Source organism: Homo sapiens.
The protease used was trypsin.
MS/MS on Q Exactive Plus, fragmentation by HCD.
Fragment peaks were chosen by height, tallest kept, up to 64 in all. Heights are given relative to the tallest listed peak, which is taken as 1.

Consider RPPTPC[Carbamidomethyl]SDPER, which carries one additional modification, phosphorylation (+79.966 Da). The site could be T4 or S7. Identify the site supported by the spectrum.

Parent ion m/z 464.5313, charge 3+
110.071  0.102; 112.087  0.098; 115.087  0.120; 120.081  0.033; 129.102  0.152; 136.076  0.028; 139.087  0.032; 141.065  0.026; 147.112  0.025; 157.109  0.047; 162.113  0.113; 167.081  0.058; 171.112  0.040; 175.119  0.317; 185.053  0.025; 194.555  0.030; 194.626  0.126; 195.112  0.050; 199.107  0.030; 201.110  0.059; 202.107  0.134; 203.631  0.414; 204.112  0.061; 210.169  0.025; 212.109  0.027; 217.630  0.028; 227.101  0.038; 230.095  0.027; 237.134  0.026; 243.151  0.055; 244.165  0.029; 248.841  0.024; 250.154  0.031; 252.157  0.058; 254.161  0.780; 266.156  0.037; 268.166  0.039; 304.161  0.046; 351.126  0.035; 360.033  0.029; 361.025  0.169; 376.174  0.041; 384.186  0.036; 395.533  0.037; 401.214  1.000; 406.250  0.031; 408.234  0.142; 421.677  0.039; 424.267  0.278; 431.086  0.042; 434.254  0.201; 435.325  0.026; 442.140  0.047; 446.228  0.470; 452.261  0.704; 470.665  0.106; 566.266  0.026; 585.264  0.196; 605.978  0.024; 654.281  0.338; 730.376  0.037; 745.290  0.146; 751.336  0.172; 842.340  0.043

S7 fits b4+ at 452.261 and y7++ at 470.665; the alternative, T4, fails to. The site is S7: RPPTPC[Carbamidomethyl]S[Phospho]DPER.

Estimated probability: 0.99
Peaks accounted for: 401.214 is y3+, 254.161 is b2+, 452.261 is b4+, 175.119 is y1+, 424.267 is a4+, 434.254 is b4-H2O+, 585.264 is y5-H3PO4+, 745.290 is y6-H3PO4+, 470.665 is y7++, 112.087 is imm(R-NH3), 201.110 is y3++, 195.112 is int PP, 157.109 is y1-H2O+, 304.161 is y2+, 842.340 is y7-H3PO4+, 171.112 is int PT-CO, 421.677 is y7-H3PO4++, 227.101 is int PE, 266.156 is b5-H2O++, 384.186 is y3-NH3+, 199.107 is int PT, 217.630 is b4-H2O++, 237.134 is b2-NH3+